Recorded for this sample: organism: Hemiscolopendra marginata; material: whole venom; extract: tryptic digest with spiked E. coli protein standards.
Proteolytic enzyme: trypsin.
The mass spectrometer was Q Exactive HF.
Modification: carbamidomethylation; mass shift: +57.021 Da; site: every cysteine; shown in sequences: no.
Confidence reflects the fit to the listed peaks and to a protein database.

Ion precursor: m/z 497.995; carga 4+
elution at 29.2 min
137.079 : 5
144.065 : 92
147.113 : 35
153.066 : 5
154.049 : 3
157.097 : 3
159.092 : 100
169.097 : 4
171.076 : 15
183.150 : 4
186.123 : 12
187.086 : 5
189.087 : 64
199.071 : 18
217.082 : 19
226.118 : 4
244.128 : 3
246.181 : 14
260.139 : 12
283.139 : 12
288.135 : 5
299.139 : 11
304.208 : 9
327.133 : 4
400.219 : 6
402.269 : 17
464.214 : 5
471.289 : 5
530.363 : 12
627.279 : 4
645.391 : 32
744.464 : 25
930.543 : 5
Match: DTDGKYYDTWVDKGVVK
Confidence in the match: 0.99
Next best: n/a
Theoretical neutral mass: 1987.9527 Da
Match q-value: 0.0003
From protein: Venom Protein (A0A646QC78)
Neutral mass: 1987.951 Da
Order not fixed by the main ion series: D1-T2, D3-T9, G14-V15
Explained peaks: {"y1": 147.113, "y2": 246.181, "y4": 402.269, "y5": 530.363, "y6": 645.391, "y7": 744.464, "y8": 930.543, "b2": 217.082, "b2-18": 199.071, "a2": 189.087, "internal-GV": 157.097, "internal-GK": 186.123, "internal-DK": 244.128, "internal-TW-28": 260.139, "internal-TW": 288.135, "internal-YY-28": 299.139, "internal-YY": 327.133, "internal-VDKG": 400.219, "internal-DGKY": 464.214, "immonium W": 159.092}